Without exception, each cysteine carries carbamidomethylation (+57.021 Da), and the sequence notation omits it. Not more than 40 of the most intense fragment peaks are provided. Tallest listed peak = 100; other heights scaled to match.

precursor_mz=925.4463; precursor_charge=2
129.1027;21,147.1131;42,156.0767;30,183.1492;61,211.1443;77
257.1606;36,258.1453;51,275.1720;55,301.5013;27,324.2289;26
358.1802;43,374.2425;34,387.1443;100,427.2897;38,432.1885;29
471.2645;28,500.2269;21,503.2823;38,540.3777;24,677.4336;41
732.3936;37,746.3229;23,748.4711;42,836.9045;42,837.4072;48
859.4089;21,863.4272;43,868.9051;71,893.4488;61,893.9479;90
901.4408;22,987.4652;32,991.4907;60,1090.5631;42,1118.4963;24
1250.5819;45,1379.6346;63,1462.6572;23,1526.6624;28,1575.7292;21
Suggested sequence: LPLM(ox)ECVQMTQEVQK
How sure: 0.99
Modifications: oxidation on M4
Formula: C77H132N20O26S3
Calculated mass: 1848.8784 Da
Error: -0.2 ppm
Bond coverage: 13 of 14
Precursor neutral mass: 1848.878 Da
Annotated peaks: {"893.9479": "precursor-CH4SO^2+ isotope", "211.1443": "b2", "868.9051": "y14^2+", "1379.6346": "y11", "893.4488": "precursor-CH4SO^2+", "183.1492": "a2", "991.4907": "y8", "275.1720": "y2", "258.1453": "y2-NH3", "837.4072": "y14-CH4SO^2+ isotope", "1250.5819": "y10", "863.4272": "y7", "358.1802": "int PLM(ox)", "147.1131": "y1", "1090.5631": "y9", "836.9045": "y14-CH4SO^2+", "503.2823": "y4", "732.3936": "y6", "257.1606": "y2-H2O", "374.2425": "y3", "987.4652": "b8", "471.2645": "b4", "1526.6624": "y12", "324.2289": "b3", "1118.4963": "b9", "746.3229": "int PLM(ox)ECV", "1575.7292": "b13", "859.4089": "b7", "129.1027": "y1-H2O"}

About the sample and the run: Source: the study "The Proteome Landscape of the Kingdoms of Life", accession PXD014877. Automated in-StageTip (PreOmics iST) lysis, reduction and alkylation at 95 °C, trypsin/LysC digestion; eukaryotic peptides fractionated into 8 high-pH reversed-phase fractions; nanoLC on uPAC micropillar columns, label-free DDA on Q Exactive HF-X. The sample: organism: Gallus gallus; fraction: high-pH fraction 7. Proteins were subjected to digestion with trypsin. Ions fragmented via HCD.